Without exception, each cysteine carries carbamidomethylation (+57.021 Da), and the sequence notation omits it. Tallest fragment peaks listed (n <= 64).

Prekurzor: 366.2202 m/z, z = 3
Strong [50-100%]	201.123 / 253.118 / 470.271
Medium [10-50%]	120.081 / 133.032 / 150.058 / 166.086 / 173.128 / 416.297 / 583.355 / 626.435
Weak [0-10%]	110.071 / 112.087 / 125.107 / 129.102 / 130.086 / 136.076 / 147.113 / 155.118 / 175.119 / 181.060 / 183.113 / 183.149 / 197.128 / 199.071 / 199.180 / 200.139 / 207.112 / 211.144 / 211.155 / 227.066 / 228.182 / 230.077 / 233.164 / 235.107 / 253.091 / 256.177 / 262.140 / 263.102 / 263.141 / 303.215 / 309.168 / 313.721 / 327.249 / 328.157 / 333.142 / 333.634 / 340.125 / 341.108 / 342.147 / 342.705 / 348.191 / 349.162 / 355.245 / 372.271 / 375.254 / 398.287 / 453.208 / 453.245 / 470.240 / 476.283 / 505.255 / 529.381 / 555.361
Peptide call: QDNLPILKR
Chance of being right: 90%
Lower-ranked matches: -
Modifications: none
Formula: C48H85N15O14
Theoretical neutral mass: 1095.6400 Da
Matched intensity: 12%
Source protein: Sodium/potassium-transporting ATPase subunit alpha-1 (ATP1A1, Q08DA1)
Protein positions: 435-443
Protein's organism: Bos taurus
Neutral mass: 1095.639 Da
Fragment annotation:
y3 416.297
y5 626.435
y5^2 313.721
y1 175.119
y4 529.381
y3-H2O 398.287
b4-H2O 453.208
b3-NH3 341.108
y3-NH3^2 200.139
y2 303.215
b3-H2O 340.125
b2-NH3 227.066
Imm-R-NH3 112.087
y8-NH3^2 476.283

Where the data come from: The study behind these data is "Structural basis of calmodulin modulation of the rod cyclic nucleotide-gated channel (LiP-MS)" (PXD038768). The sample comes from Bos taurus. The peptides result from digestion with trypsin. For these measurements the instrument was Orbitrap Exploris 480 and fragmentation was done by HCD.